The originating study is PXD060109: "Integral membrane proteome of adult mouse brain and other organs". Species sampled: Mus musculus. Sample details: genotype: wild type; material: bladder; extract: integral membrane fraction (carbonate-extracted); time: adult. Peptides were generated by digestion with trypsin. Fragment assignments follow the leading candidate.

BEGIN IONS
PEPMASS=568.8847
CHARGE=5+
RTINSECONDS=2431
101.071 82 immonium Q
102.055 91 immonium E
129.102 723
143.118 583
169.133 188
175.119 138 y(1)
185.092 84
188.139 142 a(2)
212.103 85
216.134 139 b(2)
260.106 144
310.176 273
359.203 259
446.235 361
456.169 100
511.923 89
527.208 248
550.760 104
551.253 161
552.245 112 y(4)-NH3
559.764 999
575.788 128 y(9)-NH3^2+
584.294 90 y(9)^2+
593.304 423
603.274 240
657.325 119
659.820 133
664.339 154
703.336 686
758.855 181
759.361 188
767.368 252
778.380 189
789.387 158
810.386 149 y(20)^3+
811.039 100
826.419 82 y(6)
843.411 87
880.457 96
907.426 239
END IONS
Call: SKPVTSRPQSSEM[+15.9949]LEQNVKEEHQR, 90%
Elemental formula: C116H194N38O43S; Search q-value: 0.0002; Protein match: NADH dehydrogenase (Ubiquinone) flavoprotein 3 (Ndufv3, Q91WP8); Protein positions: 245-268; Organism: Mus musculus; Neutral mass: 2839.387 Da; Residues whose order the peaks leave open: S1-K2, P3-V4, T5-E15, Q16-V18, K19-Q23
Looks chimeric with: QTENAFSPSR (2+), giving 359.203 y(3); 446.235 y(4); 593.304 y(5); 664.339 y(6); 778.380 y(7); 907.426 y(8)